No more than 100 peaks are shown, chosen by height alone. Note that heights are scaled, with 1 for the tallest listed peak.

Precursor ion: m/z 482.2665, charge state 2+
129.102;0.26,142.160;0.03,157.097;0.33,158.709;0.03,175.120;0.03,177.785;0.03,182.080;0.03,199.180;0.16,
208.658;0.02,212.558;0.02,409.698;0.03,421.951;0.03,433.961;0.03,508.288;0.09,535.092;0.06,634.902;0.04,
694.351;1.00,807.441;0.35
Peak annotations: {"129.102": "a2", "157.097": "b2", "175.120": "y1", "694.351": "y6", "807.441": "y7"}
Suggested sequence: VGIVFTDGR (confidence 40%) / VGLVFTDGR (confidence 40%)

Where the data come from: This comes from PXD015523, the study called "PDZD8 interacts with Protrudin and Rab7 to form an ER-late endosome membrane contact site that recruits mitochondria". In terms of species, the sample is from Homo sapiens. DSP-crosslinked HCT116 lysates; antibody pull-down on protein G magnetic beads, on-column trypsin digestion, C18 StageTips; 50 cm PepMap column, 140 min gradient, Q Exactive Plus, data-dependent top-10 HCD; MaxQuant/Andromeda peak lists. Sample details: strain: HCT116; material: cells; treatment: DSP crosslinking; extract: immunoprecipitation, on-bead tryptic digest. The peptides come from proteins digested with trypsin. The mass spectrometer was Q Exactive Plus. Note that fragments of known charge are reported as if singly charged.